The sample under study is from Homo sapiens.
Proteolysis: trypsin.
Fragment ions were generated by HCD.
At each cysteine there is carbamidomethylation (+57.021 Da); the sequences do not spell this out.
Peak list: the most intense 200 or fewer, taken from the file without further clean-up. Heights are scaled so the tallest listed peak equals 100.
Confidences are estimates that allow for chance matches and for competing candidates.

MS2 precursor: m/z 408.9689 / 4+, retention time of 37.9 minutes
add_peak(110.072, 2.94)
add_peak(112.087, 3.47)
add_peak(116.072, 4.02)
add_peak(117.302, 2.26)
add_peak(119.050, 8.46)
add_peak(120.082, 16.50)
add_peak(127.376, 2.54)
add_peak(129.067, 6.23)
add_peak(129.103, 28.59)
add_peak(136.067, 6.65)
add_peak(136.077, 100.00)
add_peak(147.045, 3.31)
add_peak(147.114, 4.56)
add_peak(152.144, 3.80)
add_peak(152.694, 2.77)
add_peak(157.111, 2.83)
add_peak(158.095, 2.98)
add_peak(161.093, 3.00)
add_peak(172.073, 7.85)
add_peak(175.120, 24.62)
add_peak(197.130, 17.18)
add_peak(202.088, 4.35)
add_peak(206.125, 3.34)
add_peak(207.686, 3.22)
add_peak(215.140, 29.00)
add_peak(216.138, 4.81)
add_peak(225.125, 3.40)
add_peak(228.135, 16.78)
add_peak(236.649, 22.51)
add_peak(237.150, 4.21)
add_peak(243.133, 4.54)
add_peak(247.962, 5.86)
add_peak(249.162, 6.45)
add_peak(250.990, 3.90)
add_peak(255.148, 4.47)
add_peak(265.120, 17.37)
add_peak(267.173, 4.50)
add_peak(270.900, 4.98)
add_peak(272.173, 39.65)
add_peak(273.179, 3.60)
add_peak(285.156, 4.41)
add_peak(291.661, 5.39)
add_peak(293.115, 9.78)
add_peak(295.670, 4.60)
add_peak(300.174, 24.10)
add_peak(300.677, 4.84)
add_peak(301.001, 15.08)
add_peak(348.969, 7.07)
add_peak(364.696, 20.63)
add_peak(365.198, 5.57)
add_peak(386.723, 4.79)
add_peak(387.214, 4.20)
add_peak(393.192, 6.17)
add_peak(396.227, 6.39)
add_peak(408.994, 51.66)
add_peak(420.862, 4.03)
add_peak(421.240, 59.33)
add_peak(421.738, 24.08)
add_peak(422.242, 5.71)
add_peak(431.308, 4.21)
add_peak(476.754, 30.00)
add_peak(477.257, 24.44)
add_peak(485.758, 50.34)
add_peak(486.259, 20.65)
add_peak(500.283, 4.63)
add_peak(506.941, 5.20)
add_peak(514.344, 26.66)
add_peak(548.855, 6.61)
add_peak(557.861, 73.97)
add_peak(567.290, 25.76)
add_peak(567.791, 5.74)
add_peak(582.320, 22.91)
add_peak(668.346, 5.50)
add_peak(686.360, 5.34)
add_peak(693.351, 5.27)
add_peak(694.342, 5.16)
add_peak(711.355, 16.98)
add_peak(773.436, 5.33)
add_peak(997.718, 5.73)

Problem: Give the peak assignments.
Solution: y1 (175.120), y2 (272.173), y5 2+ (300.174), y6 2+ (364.696), y7 2+ (421.240), y8 2+ (485.758), y9 2+ (567.290), b2 (216.138), b5 (500.283), y1-H2O (157.111), y1-NH3 (158.095), y2-NH3 (255.148), y3-NH3 2+ (206.125), y5-NH3 (582.320), y5-NH3 2+ (291.661), y6-NH3 (711.355), y8-H2O 2+ (476.754), internal-NG (172.073), internal-EI-CO (215.140), internal-EI-H2O (225.125), internal-EI (243.133), internal-YE-CO (265.120), internal-NGL (285.156), internal-YE (293.115), immonium R-NH3 (112.087), immonium Y (136.077), y2 iso1 (273.179), y5 2+ iso1 (300.677), y6 2+ iso1 (365.198), y7 2+ iso1 (421.738), y7 2+ iso2 (422.242), y8-H2O 2+ iso1 (477.257), y8 2+ iso1 (486.259), y9 2+ iso1 (567.791)

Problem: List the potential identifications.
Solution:
1. SKNGLYEIENGRPR	very high

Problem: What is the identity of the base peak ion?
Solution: That's immonium Y at m/z 136.077, in other words the immonium ion of tyrosine.

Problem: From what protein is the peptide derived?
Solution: ADP-ribose pyrophosphatase, mitochondrial (NUDT9, Q9BW91), residues 135 to 148.

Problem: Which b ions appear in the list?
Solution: b2 and b5.